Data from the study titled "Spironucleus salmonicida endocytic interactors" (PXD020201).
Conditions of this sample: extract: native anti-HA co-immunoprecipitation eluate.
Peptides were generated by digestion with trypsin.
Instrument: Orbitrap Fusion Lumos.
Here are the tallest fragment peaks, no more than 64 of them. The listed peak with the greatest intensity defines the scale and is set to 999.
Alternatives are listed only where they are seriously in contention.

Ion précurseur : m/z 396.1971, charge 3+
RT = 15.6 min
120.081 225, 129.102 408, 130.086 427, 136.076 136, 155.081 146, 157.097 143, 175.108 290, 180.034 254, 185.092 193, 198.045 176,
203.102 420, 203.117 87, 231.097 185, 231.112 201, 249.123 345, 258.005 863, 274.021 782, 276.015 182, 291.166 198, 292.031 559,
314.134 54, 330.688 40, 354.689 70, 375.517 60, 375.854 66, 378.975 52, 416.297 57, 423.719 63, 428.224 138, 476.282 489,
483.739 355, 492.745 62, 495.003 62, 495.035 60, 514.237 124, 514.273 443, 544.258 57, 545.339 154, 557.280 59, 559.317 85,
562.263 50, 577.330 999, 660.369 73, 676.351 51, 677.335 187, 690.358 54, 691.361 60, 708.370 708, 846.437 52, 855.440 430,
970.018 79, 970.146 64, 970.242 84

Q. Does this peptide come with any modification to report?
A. No, there is none to report.

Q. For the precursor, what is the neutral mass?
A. 1185.569 Da. Working: subtract the proton mass 1.00728 from the m/z, then multiply by 3.

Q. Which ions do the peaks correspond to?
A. y3 +GSK = 291.166, y5 +GK = 476.282, y6 +T = 577.330, y7 +M = 708.370, y7^2 = 354.689, y8 +F = 855.440, y8^2 = 428.224, y9^2 +E = 492.745, b2 +TT = 203.102, y1-H2O = 129.102, y1-NH3 = 130.086, y6-H2O = 559.317, y7-H2O = 690.358, y9-H2O^2 = 483.739, b2-H2O = 185.092, b3-H2O = 314.134, a2 = 175.108, int TE = 231.097, Imm-F = 120.081

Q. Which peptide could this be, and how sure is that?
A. TTEFMTGKGSK
Chance of being right: 0.99

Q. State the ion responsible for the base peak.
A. The ion at m/z 577.330 is y6, corresponding to the last 6 residues (TGKGSK), charge 1+.

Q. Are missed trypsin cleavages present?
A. 1 left uncut: after K8.

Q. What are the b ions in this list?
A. b2.

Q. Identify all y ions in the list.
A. y3, y5, y6, y7, y8 and y9.